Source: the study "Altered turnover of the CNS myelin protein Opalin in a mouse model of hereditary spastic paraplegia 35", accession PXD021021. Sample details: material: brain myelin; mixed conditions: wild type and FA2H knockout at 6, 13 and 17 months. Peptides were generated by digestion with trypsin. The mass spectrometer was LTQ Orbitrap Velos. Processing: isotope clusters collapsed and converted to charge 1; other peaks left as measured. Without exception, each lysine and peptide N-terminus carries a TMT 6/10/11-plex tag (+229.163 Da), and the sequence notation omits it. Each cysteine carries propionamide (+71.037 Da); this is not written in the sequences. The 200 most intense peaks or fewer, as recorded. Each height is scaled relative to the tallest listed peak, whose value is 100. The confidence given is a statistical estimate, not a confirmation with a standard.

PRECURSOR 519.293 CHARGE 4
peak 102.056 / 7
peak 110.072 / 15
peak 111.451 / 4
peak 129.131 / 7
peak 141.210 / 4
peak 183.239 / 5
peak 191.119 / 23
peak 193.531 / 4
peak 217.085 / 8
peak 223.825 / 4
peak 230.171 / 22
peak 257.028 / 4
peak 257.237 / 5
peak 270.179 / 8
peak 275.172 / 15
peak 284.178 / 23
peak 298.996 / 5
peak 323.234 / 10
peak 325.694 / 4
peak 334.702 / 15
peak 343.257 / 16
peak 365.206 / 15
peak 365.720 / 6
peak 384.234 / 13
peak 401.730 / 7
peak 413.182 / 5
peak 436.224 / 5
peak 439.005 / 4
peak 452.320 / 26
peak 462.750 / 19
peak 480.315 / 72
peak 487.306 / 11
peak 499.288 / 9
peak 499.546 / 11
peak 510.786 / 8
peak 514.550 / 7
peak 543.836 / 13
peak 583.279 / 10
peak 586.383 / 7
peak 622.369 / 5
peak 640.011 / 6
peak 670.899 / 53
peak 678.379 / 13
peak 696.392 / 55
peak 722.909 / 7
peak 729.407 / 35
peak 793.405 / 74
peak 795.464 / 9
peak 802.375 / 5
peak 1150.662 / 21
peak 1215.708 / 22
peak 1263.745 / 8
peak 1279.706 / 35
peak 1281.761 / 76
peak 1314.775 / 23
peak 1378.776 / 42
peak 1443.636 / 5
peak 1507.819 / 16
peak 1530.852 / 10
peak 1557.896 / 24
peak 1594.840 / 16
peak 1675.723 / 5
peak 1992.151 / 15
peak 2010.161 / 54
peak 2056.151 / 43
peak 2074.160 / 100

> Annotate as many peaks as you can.
* 793.405 = y6
* 1150.662 = y7 +K
* 1279.706 = y8 +E
* 1378.776 = y9 +V
* 1507.819 = y10 +E
* 1594.840 = y11 +S
* 343.257 = b1 +L
* 480.315 = b2 +H
* 284.178 = b3^2 +S
* 696.392 = b4 +E
* 795.464 = b5 +V
* 462.750 = b6^2 +E
* 1281.761 = b7 +K
* 729.407 = y6-CH4SO
* 1215.708 = y8-CH4SO
* 1314.775 = y9-CH4SO
* 1530.852 = y11-CH4SO
* 275.172 = b3-H2O^2
* 678.379 = b4-H2O
* 1263.745 = b7-H2O
* 452.320 = a2
* 2074.160 = prec
* 487.306 = int EK
* 102.056 = Imm-E
* 110.072 = Imm-H
* 230.171 = whole tag
* 129.131 = reporter

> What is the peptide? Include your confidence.
1. LHSEVEKPLM[Oxidation]NFR	very strong, 99%